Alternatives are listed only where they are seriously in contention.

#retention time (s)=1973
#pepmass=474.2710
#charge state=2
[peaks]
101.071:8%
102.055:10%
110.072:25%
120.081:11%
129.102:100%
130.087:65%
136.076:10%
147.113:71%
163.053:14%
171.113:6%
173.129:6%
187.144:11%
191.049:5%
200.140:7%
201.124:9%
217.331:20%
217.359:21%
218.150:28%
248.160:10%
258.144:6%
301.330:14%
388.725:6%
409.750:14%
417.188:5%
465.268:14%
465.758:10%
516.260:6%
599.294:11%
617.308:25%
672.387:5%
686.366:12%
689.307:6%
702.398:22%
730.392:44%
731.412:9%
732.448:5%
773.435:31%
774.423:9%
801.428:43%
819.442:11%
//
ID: EMRVTLAK
Confidence in the match: 99%
Formula: C40H74N12O12S; Precursor error: +0.5 ppm; Bond coverage: 6 of 7; Source protein: Cytoplasmic dynein 1 heavy chain 1 (Dync1h1, Q9JHU4); Protein positions: 1706-1713; Organism: Mus musculus
Matched peaks:
- y(1) +K, 147.113
- y(2) +A, 218.150
- y(7)++, 409.750
- b(3) +EMR, 417.188
- b(4) +V, 516.260
- b(5) +T, 617.308
- b(6) +L, 730.392
- b(7) +A, 801.428
- y(1)-H2O, 129.102
- y(1)-NH3, 130.087
- y(2)-H2O, 200.140
- y(2)-NH3, 201.124
- b(5)-H2O, 599.294
- a(1), 102.055
- a(6), 702.398
- a(7), 773.435
- p-H2O++, 465.268
- p-NH3++, 465.758

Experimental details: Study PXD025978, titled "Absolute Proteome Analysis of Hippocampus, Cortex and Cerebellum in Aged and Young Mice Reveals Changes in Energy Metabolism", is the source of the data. Sample species: Mus musculus. Conditions of this sample: strain: C57BL/10J; extract: SDS lysate, MED FASP LysC and trypsin digest. For digestion, trypsin was used. Instrument and fragmentation method: Q Exactive HF, HCD.